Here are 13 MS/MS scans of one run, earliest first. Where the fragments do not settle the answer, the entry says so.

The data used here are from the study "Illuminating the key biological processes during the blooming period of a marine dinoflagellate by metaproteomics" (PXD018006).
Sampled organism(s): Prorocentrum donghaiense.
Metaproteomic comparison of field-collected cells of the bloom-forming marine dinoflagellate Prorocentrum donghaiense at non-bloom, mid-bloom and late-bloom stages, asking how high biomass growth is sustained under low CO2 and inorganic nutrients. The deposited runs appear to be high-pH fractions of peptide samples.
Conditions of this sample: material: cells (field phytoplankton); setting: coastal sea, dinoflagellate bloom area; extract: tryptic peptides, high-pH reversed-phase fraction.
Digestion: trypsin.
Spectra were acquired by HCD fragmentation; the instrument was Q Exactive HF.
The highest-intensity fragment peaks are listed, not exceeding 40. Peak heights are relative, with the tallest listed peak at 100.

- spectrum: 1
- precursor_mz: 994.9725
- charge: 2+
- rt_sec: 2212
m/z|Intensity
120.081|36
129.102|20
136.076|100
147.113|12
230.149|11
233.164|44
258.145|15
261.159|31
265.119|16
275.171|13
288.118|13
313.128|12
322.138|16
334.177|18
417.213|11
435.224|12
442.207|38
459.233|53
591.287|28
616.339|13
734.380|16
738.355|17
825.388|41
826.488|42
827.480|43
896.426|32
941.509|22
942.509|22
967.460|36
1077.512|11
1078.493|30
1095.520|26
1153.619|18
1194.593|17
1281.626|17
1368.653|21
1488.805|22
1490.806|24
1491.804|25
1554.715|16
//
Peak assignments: 136.076 [Imm-Y], 459.233 [y3-H2O+], 825.388 [y6+], 120.081 [Imm-F], 967.460 [y8+], 896.426 [y7+], 1078.493 [y9-NH3+], 591.287 [y4+], 1095.520 [y9+], 1368.653 [y12+], 129.102 [y1-H2O+], 334.177 [b3+], 738.355 [y5+], 1194.593 [y10+], 1281.626 [y11+], 322.138 [GYT internal], 1554.715 [y14+], 265.119 [YT internal], 258.145 [y2-NH3+], 288.118 [TGE internal], 275.171 [y2+], 147.113 [y1+], 435.224 [b4+], 1077.512 [y9-H2O+], 417.213 [b4-H2O+]
Possible identities:
  LGYTGESSVQAASFNW(+15.99)QK - 0.75

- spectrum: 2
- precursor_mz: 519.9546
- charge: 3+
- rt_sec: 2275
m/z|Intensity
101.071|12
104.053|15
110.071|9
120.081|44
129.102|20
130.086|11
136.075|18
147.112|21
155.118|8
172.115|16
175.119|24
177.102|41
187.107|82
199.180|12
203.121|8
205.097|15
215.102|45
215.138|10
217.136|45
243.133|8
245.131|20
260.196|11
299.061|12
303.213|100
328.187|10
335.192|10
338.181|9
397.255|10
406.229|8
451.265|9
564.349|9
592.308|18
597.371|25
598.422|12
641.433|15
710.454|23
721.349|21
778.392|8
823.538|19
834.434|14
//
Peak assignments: 217.136 [a2+], 147.112 [y1+], 245.131 [b2+], 129.102 [y1-H2O+], 104.053 [Imm-M], 641.433 [y5+], 101.071 [Imm-Q], 130.086 [y1-NH3+], 260.196 [y2+]
Possible identities:
  MIVMGAQADPK(+43.01)LLK - 0.40

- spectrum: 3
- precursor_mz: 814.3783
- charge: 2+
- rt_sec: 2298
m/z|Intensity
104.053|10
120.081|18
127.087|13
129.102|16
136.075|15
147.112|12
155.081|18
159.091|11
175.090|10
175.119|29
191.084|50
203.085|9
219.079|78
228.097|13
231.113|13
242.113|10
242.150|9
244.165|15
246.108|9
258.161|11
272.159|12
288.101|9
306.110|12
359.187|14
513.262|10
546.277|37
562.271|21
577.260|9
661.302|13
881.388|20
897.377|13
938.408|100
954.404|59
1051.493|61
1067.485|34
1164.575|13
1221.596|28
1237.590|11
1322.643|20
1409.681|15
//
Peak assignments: 938.408 [y8+], 219.079 [b2+], 1051.493 [y9+], 191.084 [a2+], 546.277 [y4+], 175.119 [y1+], 1221.596 [y11+], 881.388 [y7+], 1322.643 [y12+], 155.081 [b2-CH4SO+], 136.075 [Imm-Y], 1409.681 [y13+], 228.097 [STG-H2O internal], 661.302 [y5+], 1164.575 [y10+], 306.110 [b3+], 272.159 [TGL internal], 159.091 [Imm-W], 104.053 [Imm-M], 242.113 [b3-CH4SO+], 513.262 [b6-CH4SO+], 288.101 [b3-H2O+], 577.260 [b6+], 246.108 [STG internal]
Possible identities:
  M(+15.99)ASTGLLGGYDANWR - 0.75

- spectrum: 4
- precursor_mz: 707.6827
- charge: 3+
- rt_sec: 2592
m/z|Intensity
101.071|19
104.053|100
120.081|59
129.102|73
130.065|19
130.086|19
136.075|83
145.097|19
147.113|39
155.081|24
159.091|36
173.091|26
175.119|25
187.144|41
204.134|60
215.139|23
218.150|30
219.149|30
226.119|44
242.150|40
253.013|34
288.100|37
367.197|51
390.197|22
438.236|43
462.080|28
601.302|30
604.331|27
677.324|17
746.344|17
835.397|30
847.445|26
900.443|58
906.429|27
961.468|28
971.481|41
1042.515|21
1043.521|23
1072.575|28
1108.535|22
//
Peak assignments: 136.075 [Imm-Y], 129.102 [y1-H2O+], 204.134 [y2+], 900.443 [y8+], 367.197 [y3+], 226.119 [b3-NH3+], 438.236 [y4+], 971.481 [y9+], 147.113 [y1+], 601.302 [y5+], 961.468 [b10+], 1043.521 [y10+ iso1], 1042.515 [y10+], 101.071 [Imm-Q], 130.086 [y1-NH3+], 677.324 [y14-NH3++]
Possible identities:
  GKGDYVQAAADAAGELYAYGK picked at isotope +3 - 0.90
Protein: Phosphoribosyl-AMP cyclohydrolase (PCOR1329_LOCUS21886, A0ABN9RNZ8)
Stretches of unproven order: G1-A10, G14-L16

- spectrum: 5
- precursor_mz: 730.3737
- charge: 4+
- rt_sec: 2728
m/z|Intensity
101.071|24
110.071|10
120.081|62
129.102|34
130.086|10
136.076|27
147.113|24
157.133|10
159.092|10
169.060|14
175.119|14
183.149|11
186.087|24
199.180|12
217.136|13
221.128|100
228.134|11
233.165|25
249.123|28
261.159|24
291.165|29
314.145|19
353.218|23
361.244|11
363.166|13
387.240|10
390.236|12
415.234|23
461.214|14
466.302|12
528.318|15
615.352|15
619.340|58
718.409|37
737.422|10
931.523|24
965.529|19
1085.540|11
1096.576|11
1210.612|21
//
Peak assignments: 120.081 [Imm-F], 619.340 [y7+], 718.409 [y8+], 129.102 [y1-H2O+], 291.165 [y3+], 101.071 [Imm-Q], 147.113 [y1+], 931.523 [y11+], 186.087 [b2+], 314.145 [b3+], 169.060 [b2-NH3+], 461.214 [b4+], 390.236 [y4+], 228.134 [LGG internal], 130.086 [y1-NH3+], 110.071 [Imm-H]
Possible identities:
  ANQFIFTEHDKN(+0.98)LDQALGGVVGTAVSGK picked at isotope +1 - 0.65
  ANQFIFTEHDKNLDQ(+0.98)ALGGVVGTAVSGK picked at isotope +1 - 0.20
  ANQFIFTEHDKNLDQALGGVVGTAVSGK picked at isotope +2 - 0.05
Protein: Cytochrome P450 (PCOR1329_LOCUS15495, A0ABN9QXU2)

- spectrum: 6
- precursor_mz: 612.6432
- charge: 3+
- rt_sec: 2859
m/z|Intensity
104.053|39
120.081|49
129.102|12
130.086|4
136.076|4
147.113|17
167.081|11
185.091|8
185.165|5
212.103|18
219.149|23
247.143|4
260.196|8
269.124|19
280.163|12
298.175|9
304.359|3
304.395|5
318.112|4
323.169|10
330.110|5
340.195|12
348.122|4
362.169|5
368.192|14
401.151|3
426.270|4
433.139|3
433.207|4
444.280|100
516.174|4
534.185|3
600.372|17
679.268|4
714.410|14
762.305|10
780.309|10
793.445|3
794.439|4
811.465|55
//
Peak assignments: 444.280 [y4+], 811.465 [y8+], 120.081 [Imm-F], 104.053 [Imm-M], 219.149 [a2+], 269.124 [PNG internal], 212.103 [PN internal], 600.372 [y6+], 147.113 [y1+], 714.410 [y7+], 368.192 [PNGV internal], 280.163 [PSL-H2O internal], 129.102 [y1-H2O+], 167.081 [PS-H2O internal], 762.305 [b7-H2O+], 780.309 [b7+], 298.175 [PSL internal], 260.196 [y2+], 185.091 [PS internal], 362.169 [b3+], 330.110 [MDT-H2O internal], 433.207 [b4+], 348.122 [MDT internal], 426.270 [y4-H2O+], 318.112 [DAM internal], 679.268 [b6+], 247.143 [b2+], 130.086 [y1-NH3+], 794.439 [y8-NH3+], 433.139 [DAMD internal], 793.445 [y8-H2O+]
Possible identities:
  FVDAMDTMIPNGVPSLK picked at isotope +1 - 0.99
Stretches of unproven order: F1-V2, M5-D6, M8-I9, G12-V13, P14-S15

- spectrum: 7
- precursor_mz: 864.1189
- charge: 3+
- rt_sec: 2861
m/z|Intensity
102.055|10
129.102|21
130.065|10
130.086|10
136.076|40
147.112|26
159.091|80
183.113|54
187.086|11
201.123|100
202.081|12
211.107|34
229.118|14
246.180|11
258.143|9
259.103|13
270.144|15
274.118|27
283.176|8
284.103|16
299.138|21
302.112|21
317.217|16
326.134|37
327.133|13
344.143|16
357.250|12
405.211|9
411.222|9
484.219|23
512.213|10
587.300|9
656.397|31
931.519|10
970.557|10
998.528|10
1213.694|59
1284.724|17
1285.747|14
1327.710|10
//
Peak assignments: 201.123 [a2+], 159.091 [Imm-W], 1213.694 [y11+], 136.076 [Imm-Y], 326.134 [b3-H2O+], 211.107 [b2-H2O+], 656.397 [y6+], 274.118 [DW-CO internal], 147.112 [y1+], 129.102 [y1-H2O+], 302.112 [DW internal], 1284.724 [y12+], 344.143 [b3+], 317.217 [y3+], 229.118 [b2+], 259.103 [NSG internal], 202.081 [NS internal], 246.180 [y2+], 102.055 [a1+], 130.086 [y1-NH3+], 512.213 [b4-H2O+], 931.519 [y8+], 405.211 [YLQ internal], 411.222 [PLEA internal], 258.143 [SGI internal], 283.176 [PGK internal]
Possible identities:
  EVDWNSGIYLQAPGKFQPLEAVK picked at isotope +1 - 0.90
Protein: Peridinin-chlorophyll a-binding protein (PCP, A0A2U8YM09)
Stretches of unproven order: E1-V2, W4-Q11, P13-K15, F16-Q17, P18-E20

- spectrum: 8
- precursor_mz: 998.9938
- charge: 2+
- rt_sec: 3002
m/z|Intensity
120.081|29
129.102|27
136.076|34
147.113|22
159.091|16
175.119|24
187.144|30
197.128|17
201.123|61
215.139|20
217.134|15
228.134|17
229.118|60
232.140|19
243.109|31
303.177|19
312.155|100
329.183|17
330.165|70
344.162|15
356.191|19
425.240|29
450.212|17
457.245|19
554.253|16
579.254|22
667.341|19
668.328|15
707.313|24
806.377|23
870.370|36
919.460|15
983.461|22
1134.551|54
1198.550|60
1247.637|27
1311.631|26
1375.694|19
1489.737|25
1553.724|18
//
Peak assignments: 312.155 [b3-H2O+], 330.165 [b3+], 201.123 [a2+], 1198.550 [y10+], 229.118 [b2+], 1134.551 [y10-CH4SO+], 870.370 [y7+], 136.076 [Imm-Y], 243.109 [NGA internal], 187.144 [IT-CO internal], 425.240 [b4-H2O+], 1247.637 [y11-CH4SO+], 1311.631 [y11+], 1489.737 [y14-CH4SO+], 175.119 [y1+], 707.313 [y6+], 806.377 [y7-CH4SO+], 579.254 [y5+], 983.461 [y8+], 215.139 [IT internal], 303.177 [y3+], 232.140 [y2+], 356.191 [INGA internal], 1375.694 [y13-CH4SO+], 667.341 [b7-H2O+], 1553.724 [y14+], 197.128 [IT-H2O internal], 228.134 [IN internal], 450.212 [y4+], 329.183 [TIN internal], 668.328 [b7-NH3+], 919.460 [y8-CH4SO+]
Possible identities:
  DITINGAISQLYQEM(+15.99)AGR picked at isotope +1 - 0.99
Stretches of unproven order: D1-I2, N5-A7, S9-Q10

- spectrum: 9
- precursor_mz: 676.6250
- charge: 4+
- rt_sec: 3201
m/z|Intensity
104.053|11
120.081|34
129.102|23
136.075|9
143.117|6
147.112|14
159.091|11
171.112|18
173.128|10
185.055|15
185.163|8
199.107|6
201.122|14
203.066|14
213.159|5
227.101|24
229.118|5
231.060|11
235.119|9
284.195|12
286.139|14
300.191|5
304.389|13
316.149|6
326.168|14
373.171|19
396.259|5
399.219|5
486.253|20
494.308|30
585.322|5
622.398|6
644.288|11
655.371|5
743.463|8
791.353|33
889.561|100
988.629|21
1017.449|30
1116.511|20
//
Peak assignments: 889.561 [y8+], 120.081 [Imm-F], 791.353 [b7+], 494.308 [y4+], 1017.449 [b9+], 227.101 [PE internal], 129.102 [y1-H2O+], 988.629 [y9+], 1116.511 [b10+], 373.171 [SN(+0.98)LG internal], 171.112 [LG internal], 147.112 [y1+], 201.122 [LS internal], 203.066 [a2+], 326.168 [PEV internal], 286.139 [N(+0.98)LG internal], 284.195 [LGI internal], 644.288 [b6+], 231.060 [b2+], 173.128 [LS-CO internal], 235.119 [PH internal], 185.163 [VL-CO internal], 143.117 [LG-CO internal], 622.398 [y5+], 199.107 [PE-CO internal], 316.149 [LSN(+0.98) internal], 399.219 [N(+0.98)LGI internal], 229.118 [EV internal], 396.259 [PGIK internal], 213.159 [VL internal], 300.191 [VLS internal]
Possible identities:
  DDDGKLFPEVLSN(+0.98)LGIVPGIKPHLK picked at isotope +1 - 0.85
  DDDGKLFPEVLSNLGIVPGIKPHLK picked at isotope +2 - 0.05
Protein: fructose-bisphosphate aldolase (PCOR1329_LOCUS46870, A0ABN9UAY1)
Stretches of unproven order: D3-L6, P8-E9, L11-I16, P18-I20, P22-L24

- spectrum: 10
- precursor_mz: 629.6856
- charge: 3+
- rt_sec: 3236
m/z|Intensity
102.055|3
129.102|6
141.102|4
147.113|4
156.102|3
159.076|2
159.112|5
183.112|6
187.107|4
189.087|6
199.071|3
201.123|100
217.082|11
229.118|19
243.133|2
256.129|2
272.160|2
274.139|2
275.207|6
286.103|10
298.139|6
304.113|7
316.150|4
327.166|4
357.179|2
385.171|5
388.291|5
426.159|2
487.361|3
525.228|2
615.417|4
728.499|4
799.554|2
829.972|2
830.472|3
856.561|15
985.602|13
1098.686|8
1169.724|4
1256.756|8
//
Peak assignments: 201.123 [a2+], 229.118 [b2+], 856.561 [y7+], 985.602 [y8+], 217.082 [SE internal], 286.103 [SES-H2O internal], 1256.756 [y11+], 1098.686 [y9+], 304.113 [SES internal], 298.139 [b3-H2O+], 189.087 [SE-CO internal], 129.102 [y1-H2O+], 159.112 [SV-CO internal], 147.113 [y1+], 1169.724 [y10+], 187.107 [SV internal], 316.150 [b3+], 199.071 [SE-H2O internal], 102.055 [Imm-E], 830.472 [y15++ iso1], 243.133 [LE internal], 159.076 [SA internal], 829.972 [y15++], 272.160 [SAL internal], 274.139 [SVS internal], 256.129 [SVS-H2O internal]
Possible identities:
  DLSESVSALER(+14.02)AIE(+14.02)VLK - 0.70
  DLSESVSALE(+14.02)RAIE(+14.02)VLK - 0.10
Protein: Uncharacterized protein (PCOR1329_LOCUS3813, A0ABN9PL17)

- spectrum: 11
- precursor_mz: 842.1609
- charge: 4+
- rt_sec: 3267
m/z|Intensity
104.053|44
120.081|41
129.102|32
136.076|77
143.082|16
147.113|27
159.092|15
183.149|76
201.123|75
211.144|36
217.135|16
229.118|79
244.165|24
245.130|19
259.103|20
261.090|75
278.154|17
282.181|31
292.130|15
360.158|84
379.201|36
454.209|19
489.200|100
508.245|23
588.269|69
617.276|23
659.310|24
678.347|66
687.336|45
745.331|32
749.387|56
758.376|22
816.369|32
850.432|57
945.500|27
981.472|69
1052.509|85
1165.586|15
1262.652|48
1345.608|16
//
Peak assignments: 489.200 [b4+], 1052.509 [y10+], 360.158 [b3+], 229.118 [b2+], 136.076 [Imm-Y], 183.149 [PL-CO internal], 201.123 [a2+], 261.090 [ME internal], 588.269 [b5+], 981.472 [y9+], 678.347 [y6+], 850.432 [y8+], 749.387 [y7+], 1262.652 [y12+], 687.336 [b6+], 104.053 [Imm-M], 379.201 [y3+], 211.144 [PL internal], 129.102 [y1-H2O+], 282.181 [PLA internal], 147.113 [y1+], 617.276 [PAGPMY internal], 508.245 [y4+], 758.376 [b7+], 259.103 [SGN internal], 454.209 [PAGPM internal], 245.130 [IM internal], 278.154 [y2+], 217.135 [IM-CO internal], 1165.586 [y11+], 292.130 [YQ internal]
Possible identities:
  DIMEVVAPAGPMYQAGTLSGNPLAMTAGIETMK picked at isotope +1 - 0.50
  DIMEVVAPAGPMYQAGTLSGN(+0.98)PLAMTAGIETMK - 0.30
  DIMEVVAPAGPMYQ(+0.98)AGTLSGNPLAMTAGIETMK - 0.15
Protein: glutamate-1-semialdehyde 2,1-aminomutase (PCOR1329_LOCUS13405, A0ABN9QQ86)

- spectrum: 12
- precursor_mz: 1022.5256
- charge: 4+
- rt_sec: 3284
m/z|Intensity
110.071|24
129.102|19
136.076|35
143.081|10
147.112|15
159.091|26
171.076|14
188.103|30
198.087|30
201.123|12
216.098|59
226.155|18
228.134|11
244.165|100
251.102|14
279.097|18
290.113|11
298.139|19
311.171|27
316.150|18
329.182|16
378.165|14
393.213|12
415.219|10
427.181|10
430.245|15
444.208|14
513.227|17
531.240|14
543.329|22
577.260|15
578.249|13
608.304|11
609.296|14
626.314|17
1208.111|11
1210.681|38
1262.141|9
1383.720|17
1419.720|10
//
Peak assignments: 244.165 [y2+], 216.098 [b2+], 1210.681 [y11+], 136.076 [Imm-Y], 188.103 [a2+], 198.087 [b2-H2O+], 311.171 [b3-H2O+], 159.091 [Imm-W], 110.071 [Imm-H], 543.329 [y4+], 298.139 [IDS-H2O internal], 129.102 [y1-H2O+], 316.150 [IDS internal], 279.097 [DY internal], 226.155 [y2-H2O+], 513.227 [b5-H2O+], 1383.720 [y25++], 626.314 [b6-H2O+], 329.182 [b3+], 147.112 [y1+], 430.245 [y3+], 378.165 [VDY internal], 251.102 [DY-CO internal], 531.240 [b5+], 444.208 [b4+], 578.249 [PTTYD internal], 201.123 [SL internal], 228.134 [IN internal], 143.081 [AA internal], 415.219 [DSLV internal], 427.181 [b4-NH3+]
Possible identities:
  NTIDSLVDYINAPTTYDGLKDISEVHPSIIAADLWPK picked at isotope +2 - 0.85
Stretches of unproven order: N1-T2, L6-A12, P13-H26, P27-D33

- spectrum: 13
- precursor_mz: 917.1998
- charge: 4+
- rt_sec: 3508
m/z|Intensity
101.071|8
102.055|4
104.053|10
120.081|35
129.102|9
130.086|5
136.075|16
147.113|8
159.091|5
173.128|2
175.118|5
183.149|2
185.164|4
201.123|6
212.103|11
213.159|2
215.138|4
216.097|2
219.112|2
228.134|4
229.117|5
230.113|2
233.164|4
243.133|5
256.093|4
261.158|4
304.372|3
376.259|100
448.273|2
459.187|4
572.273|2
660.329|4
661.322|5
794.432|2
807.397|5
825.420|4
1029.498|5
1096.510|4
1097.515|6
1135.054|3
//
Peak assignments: 120.081 [Imm-F], 136.075 [Imm-Y], 212.103 [b2-H2O+], 104.053 [Imm-M], 129.102 [y1-H2O+], 147.113 [y1+], 101.071 [a1+], 1097.515 [y10+], 807.397 [b7-H2O+], 661.322 [b6-NH3+], 130.086 [y1-NH3+], 825.420 [b7+], 660.329 [b6-H2O+], 102.055 [Imm-E], 230.113 [b2+], 448.273 [y4+], 794.432 [y7+]
Possible identities:
  QTYTIAFVEGSLSPNPITFKEEDGMDFQATTVK picked at isotope +1 - 0.30
  QTYTIAFVEGSLSPNPLTFKEEDGMDFQATTVK picked at isotope +1 - 0.30